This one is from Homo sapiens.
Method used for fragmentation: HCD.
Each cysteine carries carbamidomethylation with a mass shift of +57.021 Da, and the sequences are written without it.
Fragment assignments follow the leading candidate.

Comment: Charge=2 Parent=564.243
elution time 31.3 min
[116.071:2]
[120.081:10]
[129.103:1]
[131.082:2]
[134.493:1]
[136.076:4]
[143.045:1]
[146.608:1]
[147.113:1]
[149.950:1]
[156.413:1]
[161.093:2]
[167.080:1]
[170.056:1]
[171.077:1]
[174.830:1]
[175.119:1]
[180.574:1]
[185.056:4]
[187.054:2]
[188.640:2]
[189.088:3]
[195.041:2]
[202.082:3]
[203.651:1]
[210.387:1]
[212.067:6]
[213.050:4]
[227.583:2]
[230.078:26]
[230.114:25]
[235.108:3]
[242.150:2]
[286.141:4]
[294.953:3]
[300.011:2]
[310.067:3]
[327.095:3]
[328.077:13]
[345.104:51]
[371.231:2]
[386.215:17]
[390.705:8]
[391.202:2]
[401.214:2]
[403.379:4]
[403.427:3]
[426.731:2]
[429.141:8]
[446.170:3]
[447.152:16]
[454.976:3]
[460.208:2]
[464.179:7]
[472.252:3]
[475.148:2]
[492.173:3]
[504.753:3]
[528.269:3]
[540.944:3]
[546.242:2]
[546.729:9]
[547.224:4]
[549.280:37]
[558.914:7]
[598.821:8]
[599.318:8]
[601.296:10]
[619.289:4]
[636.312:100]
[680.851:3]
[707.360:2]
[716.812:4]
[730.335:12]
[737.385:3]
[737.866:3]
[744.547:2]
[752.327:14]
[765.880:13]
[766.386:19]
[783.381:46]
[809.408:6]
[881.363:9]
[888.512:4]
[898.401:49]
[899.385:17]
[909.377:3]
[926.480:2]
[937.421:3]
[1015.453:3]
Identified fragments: imm(F) (120.08), imm(Y) (136.08), a2 (202.08), b2-H2O (212.07), b2-NH3 (213.05), b2 (230.08), y2 (230.11), int(FS) (235.11), b3-H2O (327.10), b3-NH3 (328.08), b3 (345.10), y3 (386.22), a4 (464.18), b4-NH3 (475.15), b4 (492.17), y4 (549.28), y5-NH3 (619.29), y5 (636.31), y6 (783.38), y7 (898.40)
Call: DNDFSYRPN [firm]
Theoretical neutral mass: 1126.4680 Da
Matched intensity: 59%
Bonds covered: 6 of 8
Neutral mass: 1126.471 Da
Stretches of unproven order: D1-N2, P8-N9